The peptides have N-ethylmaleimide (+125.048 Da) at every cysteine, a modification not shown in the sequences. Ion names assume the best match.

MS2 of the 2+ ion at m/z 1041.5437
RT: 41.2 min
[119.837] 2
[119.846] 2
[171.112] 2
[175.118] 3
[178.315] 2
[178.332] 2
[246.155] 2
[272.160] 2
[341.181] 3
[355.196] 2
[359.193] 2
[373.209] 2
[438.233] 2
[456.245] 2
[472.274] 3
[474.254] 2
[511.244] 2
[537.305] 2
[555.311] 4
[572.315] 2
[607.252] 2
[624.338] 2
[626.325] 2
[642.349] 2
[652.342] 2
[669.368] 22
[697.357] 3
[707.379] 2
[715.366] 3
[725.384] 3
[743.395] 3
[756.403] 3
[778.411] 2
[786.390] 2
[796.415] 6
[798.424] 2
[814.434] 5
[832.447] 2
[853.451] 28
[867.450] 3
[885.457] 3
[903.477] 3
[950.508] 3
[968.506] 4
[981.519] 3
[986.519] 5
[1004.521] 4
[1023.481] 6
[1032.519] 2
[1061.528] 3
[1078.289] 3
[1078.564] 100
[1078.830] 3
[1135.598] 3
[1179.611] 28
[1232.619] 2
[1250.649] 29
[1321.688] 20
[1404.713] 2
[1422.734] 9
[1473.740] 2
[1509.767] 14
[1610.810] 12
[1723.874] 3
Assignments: 171.112 b2, 175.118 y1, 246.155 y2, 341.181 b4-H2O, 359.193 b4, 373.209 int ASTL, 472.274 b5, 555.311 b6-H2O, 572.315 y5, 642.349 b7-H2O, 652.342 y6-NH3, 669.368 y6, 743.395 b8-H2O, 756.403 y7, 814.434 b9-H2O, 832.447 b9, 853.451 y8, 885.457 b10-H2O, 903.477 b10, 981.519 y9, 986.519 b11-H2O, 1004.521 b11, 1061.528 y10-NH3, 1078.564 y10, 1179.611 y11, 1250.649 y12, 1321.688 y13, 1404.713 y14-H2O, 1422.734 y14, 1509.767 y15, 1610.810 y16
Candidates:
1. VASTLTSTAATPQPSPPQTAR: secure, 99%
Elemental formula: C88H148N26O32
Monoisotopic mass: 2081.0753 Da
Precursor error: -1.2 ppm
Explained intensity: 79%
Measured neutral mass: 2081.073 Da
Order not fixed by the main ion series: V1-A2, S3-T4, P17-T19

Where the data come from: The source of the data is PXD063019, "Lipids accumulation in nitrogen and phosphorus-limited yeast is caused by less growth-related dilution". Organisms in this study: Yarrowia lipolytica and Rhodotorula toruloides. Experimental condition: strain: IFO0880; material: cells; method: label-free data-dependent acquisition, Orbitrap Fusion Lumos. The digest was prepared with trypsin. Fragmented using HCD.